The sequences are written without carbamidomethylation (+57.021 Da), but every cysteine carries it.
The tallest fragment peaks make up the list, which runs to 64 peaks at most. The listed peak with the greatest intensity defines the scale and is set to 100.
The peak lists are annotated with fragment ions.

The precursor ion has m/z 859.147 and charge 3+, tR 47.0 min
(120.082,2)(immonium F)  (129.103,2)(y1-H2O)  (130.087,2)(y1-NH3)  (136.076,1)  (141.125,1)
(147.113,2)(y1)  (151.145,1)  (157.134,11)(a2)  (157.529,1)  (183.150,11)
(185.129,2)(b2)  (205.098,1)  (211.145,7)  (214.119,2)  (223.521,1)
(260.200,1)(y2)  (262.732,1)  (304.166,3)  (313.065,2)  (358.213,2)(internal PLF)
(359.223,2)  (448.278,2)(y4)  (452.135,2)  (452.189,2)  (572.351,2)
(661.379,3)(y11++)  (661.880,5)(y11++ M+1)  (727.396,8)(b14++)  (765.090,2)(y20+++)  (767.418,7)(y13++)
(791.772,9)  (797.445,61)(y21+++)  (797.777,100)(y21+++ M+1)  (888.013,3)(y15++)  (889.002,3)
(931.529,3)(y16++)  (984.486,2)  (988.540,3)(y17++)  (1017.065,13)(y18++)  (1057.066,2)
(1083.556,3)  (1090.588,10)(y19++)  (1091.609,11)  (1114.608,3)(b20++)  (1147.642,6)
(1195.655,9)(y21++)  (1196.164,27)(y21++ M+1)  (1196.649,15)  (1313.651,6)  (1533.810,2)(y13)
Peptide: AIPLFGNSLKPDSLRFQLETSLK selected as M+1
Confidence: 90%
Mods: none | Monoisotopic mass: 2573.4217 Da | Share of listed intensity explained: 74% | Cleavages seen: 14 of 22 | Precursor neutral mass: 2574.419 Da (M+1 peak) | Residues the ladder does not order: A1-I2, L9-K10, P11-D12, S13-L14, R15-E19

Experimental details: Taxon: Homo sapiens. Proteolysis: trypsin. Note that fragmentation was by HCD.